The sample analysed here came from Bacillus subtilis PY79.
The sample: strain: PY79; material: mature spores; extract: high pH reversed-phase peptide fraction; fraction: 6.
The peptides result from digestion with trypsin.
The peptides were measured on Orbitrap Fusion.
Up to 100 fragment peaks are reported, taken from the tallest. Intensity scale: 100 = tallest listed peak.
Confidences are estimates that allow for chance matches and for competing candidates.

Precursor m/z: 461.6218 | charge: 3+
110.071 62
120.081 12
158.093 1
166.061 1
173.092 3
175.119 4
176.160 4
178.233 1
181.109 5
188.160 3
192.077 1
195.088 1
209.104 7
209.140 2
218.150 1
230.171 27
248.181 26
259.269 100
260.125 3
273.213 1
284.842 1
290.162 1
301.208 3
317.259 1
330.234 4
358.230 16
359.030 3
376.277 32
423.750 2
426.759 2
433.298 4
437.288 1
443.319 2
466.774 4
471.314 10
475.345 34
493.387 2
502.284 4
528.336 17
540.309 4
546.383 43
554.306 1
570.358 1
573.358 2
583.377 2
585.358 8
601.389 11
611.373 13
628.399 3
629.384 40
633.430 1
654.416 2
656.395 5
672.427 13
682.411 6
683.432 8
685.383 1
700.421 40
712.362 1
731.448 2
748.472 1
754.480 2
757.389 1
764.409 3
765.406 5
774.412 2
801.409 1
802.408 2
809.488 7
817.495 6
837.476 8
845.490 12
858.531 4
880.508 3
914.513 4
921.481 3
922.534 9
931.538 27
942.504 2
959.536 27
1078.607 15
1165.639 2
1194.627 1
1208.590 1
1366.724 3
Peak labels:
imm. H: 110.071
TA internal: 173.092
AH-CO internal: 181.109
AH internal: 209.104
tag ion: 230.171
a1: 330.234
b1: 358.230
y1: 376.277
a2: 443.319
b2: 471.314
y2: 475.345
b3: 528.336
y3: 546.383
a4: 601.389
b4-H2O: 611.373
b4: 629.384
a5: 672.427
b5-H2O: 682.411
b5: 700.421
y5: 754.480
a6: 809.488
b6: 837.476
Candidate peptides: {"(+229.16)-QLGTAHAVK(+229.16)": "99%"}
Monoisotopic mass: 1381.8447 Da; Intensity explained: 52%; Bond coverage: 8 of 8; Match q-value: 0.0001; From protein: Bifunctional protein GlmU (glmU, P14192); Species: Bacillus subtilis; Order taken from the database: none